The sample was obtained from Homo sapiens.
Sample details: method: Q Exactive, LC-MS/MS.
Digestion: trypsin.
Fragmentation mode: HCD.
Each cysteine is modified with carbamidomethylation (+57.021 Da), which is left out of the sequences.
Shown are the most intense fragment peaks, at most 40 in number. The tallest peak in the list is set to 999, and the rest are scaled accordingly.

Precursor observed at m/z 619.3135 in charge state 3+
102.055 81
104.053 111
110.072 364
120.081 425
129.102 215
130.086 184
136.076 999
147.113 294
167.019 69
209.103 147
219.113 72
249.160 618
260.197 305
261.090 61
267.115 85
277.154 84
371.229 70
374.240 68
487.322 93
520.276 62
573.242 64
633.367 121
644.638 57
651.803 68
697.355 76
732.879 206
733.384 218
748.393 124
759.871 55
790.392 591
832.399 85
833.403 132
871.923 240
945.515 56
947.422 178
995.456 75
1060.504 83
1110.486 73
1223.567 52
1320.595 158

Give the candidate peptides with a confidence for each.
1. LYDAGRDGFIDLMELK [0.99]

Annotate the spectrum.
102.055 imm(E), 104.053 imm(M), 120.081 imm(F), 129.102 y1-H2O, 130.086 y1-NH3, 136.076 imm(Y), 147.113 y1, 249.160 a2, 260.197 y2, 261.090 internal ME, 277.154 b2, 371.229 y3-H2O, 520.276 y4, 633.367 y5, 697.355 y12 2+, 732.879 y13 2+, 733.384 y13 2+ isotope, 748.393 y6, 790.392 y14 2+, 871.923 y15 2+, 995.456 b9, 1223.567 b11

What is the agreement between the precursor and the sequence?
The calculated m/z comes out at 619.3135, for an error of 0.0 ppm.

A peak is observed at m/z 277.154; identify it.
The ion b2 gives the peak at m/z 277.154; it corresponds to the first 2 residues (LY), charge 1+.